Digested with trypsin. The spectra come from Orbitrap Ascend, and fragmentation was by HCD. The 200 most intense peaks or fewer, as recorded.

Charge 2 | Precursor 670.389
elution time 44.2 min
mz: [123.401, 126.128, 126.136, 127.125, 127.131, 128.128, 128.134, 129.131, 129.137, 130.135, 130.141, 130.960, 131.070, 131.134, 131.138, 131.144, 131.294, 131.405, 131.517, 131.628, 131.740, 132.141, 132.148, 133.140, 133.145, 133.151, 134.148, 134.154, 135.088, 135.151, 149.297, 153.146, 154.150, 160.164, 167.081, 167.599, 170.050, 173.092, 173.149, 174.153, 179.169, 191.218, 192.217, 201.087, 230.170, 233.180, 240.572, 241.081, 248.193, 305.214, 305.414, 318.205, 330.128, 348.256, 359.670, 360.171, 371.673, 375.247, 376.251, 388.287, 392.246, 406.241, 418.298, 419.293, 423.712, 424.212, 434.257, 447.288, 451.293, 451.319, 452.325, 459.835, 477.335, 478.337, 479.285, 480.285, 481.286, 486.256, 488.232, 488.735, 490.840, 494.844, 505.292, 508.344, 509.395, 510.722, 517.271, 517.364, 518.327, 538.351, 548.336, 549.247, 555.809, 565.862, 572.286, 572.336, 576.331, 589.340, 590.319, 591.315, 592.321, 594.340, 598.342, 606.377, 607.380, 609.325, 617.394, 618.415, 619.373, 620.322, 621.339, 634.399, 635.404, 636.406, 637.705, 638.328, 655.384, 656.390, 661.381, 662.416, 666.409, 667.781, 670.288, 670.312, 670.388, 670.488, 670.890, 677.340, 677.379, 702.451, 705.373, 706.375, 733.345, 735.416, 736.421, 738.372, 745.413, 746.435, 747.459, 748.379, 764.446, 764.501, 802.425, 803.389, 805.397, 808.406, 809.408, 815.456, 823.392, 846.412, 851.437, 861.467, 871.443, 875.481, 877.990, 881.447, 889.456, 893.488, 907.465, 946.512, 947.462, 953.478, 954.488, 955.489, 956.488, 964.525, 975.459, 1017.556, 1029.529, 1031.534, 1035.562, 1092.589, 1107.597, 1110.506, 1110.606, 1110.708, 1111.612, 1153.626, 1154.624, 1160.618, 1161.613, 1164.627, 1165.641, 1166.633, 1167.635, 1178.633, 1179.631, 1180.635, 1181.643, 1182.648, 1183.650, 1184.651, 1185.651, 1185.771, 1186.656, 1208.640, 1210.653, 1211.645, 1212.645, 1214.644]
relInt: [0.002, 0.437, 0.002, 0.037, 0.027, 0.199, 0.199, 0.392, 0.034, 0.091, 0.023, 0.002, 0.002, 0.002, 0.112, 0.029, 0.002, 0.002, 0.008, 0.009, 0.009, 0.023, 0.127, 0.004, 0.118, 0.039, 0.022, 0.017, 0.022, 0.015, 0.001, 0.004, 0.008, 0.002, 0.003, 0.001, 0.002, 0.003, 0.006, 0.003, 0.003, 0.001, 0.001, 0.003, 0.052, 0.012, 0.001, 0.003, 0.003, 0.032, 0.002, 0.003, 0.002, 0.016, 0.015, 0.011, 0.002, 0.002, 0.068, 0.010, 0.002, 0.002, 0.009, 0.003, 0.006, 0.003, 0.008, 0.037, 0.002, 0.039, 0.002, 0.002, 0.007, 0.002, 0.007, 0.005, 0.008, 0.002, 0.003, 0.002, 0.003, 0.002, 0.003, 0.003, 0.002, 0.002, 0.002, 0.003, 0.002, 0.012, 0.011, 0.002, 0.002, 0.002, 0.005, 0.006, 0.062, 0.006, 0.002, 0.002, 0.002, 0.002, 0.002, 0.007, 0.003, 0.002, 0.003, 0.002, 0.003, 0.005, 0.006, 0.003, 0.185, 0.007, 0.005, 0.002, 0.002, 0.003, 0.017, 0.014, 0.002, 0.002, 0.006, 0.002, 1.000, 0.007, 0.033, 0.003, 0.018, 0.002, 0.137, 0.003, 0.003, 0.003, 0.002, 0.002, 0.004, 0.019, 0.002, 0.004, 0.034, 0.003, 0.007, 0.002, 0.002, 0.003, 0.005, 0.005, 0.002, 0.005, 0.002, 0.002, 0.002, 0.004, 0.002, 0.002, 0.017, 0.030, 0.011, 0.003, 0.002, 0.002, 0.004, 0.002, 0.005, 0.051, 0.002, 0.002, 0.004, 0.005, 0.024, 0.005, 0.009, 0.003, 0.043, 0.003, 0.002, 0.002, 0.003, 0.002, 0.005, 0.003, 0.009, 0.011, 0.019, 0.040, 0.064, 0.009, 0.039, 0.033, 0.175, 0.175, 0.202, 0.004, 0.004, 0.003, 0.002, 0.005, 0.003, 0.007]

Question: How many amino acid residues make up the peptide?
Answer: It contains 7 residues.

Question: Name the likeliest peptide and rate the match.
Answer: [TMTpro]-AAEEPSK[TMTpro]
Reliability: 99%
Alternatives: none found

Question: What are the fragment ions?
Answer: 670.39 (precursor(2+)); 126.13 (reporter); 129.13 (reporter); 128.13 (reporter); 128.13 (reporter); 635.40 (y3); 705.37 (b4); 132.15 (reporter); 133.15 (reporter); 131.14 (reporter); 130.14 (reporter); 376.25 (b1); 576.33 (b3); 964.53 (y6); 133.15 (reporter); 451.32 (y1); 127.13 (reporter); 447.29 (b2); 764.45 (y4); 129.14 (reporter); 670.89 (precursor(2+) iso1); 305.21 (intact tag); 893.49 (y5); 131.14 (reporter); 127.13 (reporter); 132.14 (reporter); 130.14 (reporter); 134.15 (reporter); 746.44 (y4-H2O); 677.38 (a4); 134.15 (reporter); 661.38 (precursor-H2O(2+)); 889.46 (b6); 348.26 (a1); 135.15 (reporter); 538.35 (y2); 548.34 (a3); 802.43 (b5); 636.41 (y3 iso1); 133.14 (reporter); 875.48 (y5-H2O); 706.38 (b4 iso1); 201.09 (AE internal); 173.09 (AE-CO internal); 419.29 (a2); 617.39 (y3-H2O); 946.51 (y6-H2O); 126.14 (reporter); 131.13 (reporter); 452.33 (y1 iso1); 861.47 (a6); 871.44 (b6-H2O); 330.13 (AEE internal)

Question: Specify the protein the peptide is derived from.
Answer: Myristoylated alanine-rich C-kinase substrate (MARCKS, P29966), residues 257 to 263.

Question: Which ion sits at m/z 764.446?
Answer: m/z: 764.446 | Ion: y4 | Description: the last 4 residues (EPSK), charge 1+

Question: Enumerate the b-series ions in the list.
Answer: b1, b2, b3, b4, b5 and b6.